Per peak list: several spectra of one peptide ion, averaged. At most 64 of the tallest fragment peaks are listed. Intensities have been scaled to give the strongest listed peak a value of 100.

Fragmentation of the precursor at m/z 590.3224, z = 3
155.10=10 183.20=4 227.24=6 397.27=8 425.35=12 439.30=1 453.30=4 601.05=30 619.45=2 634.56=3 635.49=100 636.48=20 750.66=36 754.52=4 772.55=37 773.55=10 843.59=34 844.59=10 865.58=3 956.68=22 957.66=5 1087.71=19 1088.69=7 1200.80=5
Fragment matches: 635.49 is y5 | 772.55 is y6 | 750.66 is y13²⁺ | 843.59 is y7 | 601.05 is y10²⁺ | 956.68 is y8 | 636.48 is y5 isotope | 1087.71 is y9 | 425.35 is y3 | 844.59 is y7 isotope | 773.55 is y6 isotope | 155.10 is b2-H2O | 1088.69 is y9 isotope | 957.66 is y8 isotope | 1200.80 is y10 | 754.52 is y6-H2O
Possible peptides:
* DGPGELLMLAHPLHLR - secure
Modifications: none | Elemental formula: C79H129N23O21S | Calculated mass: 1767.9454 Da | Matched intensity: 92% | Backbone bonds with an ion: 8 of 15 | Order taken from the database: D1-P3, G4-L6, P12-L13, H14-R16

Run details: The specimen is from Zea mays. Peptides were fragmented with HCD. MS2 resolution: low (0.5 m/z tolerance).